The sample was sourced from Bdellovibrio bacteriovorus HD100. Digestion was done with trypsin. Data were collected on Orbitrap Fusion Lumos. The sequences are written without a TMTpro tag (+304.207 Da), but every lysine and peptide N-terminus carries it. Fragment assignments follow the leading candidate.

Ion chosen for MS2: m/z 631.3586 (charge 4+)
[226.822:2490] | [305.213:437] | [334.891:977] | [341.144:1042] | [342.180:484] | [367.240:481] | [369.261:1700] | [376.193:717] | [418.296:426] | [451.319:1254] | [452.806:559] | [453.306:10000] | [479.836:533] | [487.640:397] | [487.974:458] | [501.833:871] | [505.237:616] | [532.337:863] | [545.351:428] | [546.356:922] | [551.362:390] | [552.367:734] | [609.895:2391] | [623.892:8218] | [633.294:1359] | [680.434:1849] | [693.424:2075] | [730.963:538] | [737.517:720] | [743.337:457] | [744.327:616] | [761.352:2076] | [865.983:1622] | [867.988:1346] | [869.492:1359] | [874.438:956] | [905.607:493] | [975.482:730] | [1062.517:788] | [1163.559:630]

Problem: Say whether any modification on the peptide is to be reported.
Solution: Modifications to report: none.

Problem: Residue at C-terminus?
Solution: That is arginine (R).

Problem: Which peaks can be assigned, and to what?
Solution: 376.193 (y3 +SNR); 505.237 (y4 +E); 633.294 (y5 +Q); 761.352 (y6 +Q); 874.438 (y7 +L); 975.482 (y8 +T); 1062.517 (y9 +S); 1163.559 (y10 +T); 737.517 (b1 +K); 369.261 (b1²⁺); 905.607 (b3 +PA); 453.306 (b3²⁺); 501.833 (b4²⁺ +P); 623.892 (b6²⁺ +PF); 680.434 (b7²⁺ +I); 730.963 (b8²⁺ +T); 743.337 (y6-H2O); 744.327 (y6-NH3); 342.180 (int. PPF); 305.213 (cleaved tag)

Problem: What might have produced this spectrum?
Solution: KPAPPFITSTLQQESNR
Posterior probability: 99%

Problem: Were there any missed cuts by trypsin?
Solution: There are none.

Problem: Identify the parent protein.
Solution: DNA topoisomerase 1 (topA, Q6MP96), residues 289 to 305.

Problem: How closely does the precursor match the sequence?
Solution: Expected m/z 631.3610; deviation -3.8 ppm.